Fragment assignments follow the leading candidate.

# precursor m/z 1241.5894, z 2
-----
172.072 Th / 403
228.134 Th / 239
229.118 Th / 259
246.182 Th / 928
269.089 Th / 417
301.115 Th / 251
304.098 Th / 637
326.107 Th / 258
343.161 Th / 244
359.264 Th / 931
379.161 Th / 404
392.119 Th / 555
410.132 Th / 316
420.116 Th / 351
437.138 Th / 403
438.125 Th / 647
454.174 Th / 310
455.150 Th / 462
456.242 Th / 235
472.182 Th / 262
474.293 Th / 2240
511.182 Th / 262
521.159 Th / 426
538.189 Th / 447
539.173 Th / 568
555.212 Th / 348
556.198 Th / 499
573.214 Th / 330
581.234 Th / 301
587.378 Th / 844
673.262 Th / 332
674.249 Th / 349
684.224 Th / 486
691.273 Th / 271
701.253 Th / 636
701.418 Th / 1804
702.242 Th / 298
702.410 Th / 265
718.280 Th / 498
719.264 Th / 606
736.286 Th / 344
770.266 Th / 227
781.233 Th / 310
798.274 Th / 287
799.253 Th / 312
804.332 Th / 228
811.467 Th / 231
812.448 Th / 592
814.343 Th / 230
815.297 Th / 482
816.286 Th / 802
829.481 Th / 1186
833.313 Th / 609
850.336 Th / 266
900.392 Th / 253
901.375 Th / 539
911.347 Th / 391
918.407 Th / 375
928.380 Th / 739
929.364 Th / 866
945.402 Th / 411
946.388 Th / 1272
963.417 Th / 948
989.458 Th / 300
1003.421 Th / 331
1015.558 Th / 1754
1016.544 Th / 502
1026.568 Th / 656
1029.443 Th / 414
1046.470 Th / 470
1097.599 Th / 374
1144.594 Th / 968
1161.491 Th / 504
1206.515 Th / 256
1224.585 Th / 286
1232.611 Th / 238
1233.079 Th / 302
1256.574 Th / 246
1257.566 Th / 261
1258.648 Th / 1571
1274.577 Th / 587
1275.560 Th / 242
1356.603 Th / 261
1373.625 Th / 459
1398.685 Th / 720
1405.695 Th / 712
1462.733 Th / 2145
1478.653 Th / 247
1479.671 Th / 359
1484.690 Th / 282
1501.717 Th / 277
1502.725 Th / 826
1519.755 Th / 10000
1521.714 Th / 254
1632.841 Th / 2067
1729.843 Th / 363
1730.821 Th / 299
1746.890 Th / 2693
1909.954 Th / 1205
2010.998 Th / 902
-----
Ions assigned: 1519.755 y13 | 1746.890 y15 | 474.293 y4 | 1462.733 y12 | 1632.841 y14 | 701.418 y6 | 1015.558 y8 | 1258.648 y10 | 946.388 b9-NH3 | 1909.954 y16 | 829.481 y7 | 1144.594 y9 | 963.417 b9 | 359.264 y3 | 246.182 y2 | 2010.998 y17 | 587.378 y5 | 1502.725 y13-NH3 | 1405.695 y11 | 833.313 b8-NH3 | 719.264 b7-NH3 | 812.448 y7-NH3 | 556.198 b6-NH3 | 718.280 b7-H2O | 455.150 b5-NH3 | 269.089 b3-NH3 | 945.402 b9-H2O | 379.161 TYN internal | 172.072 b2 | 1729.843 y15-NH3 | 555.212 b6-H2O | 736.286 b7 | 1003.421 b10-NH3 | 454.174 b5-H2O | 1233.079 precursor-NH3++ | 850.336 b8 | 472.182 b5 | 229.118 ID internal | 326.107 b4-NH3 | 1206.515 b12-H2O | 301.115 NGE internal | 343.161 NID internal | 228.134 NI internal | 811.467 y7-H2O
Ranked matches:
1. GNNGETYNIGGFNEWQNIDLVK 99%
Elemental formula: C109H160N30O37
Monoisotopic mass: 2481.1561 Da
Precursor mass error: +3.3 ppm
Share of listed intensity explained: 66%
Backbone bonds with an ion: 17 of 21
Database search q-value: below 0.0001
Precursor neutral mass: 2481.164 Da
Residues whose order the peaks leave open: G1-N2, N3-E5, V21-K22

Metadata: Sample: Maribacter sp. MAR_2009_72. The sample: strain: MAR_2009_72 (DSM 29384); material: cells; medium: HaHa_100V with 0.3 g/L casamino acids; treatment: galactose; dose: 2 g/L; time: harvest at OD600 0.25. The digesting enzyme was trypsin. Acquisition: HCD on Q Exactive HF.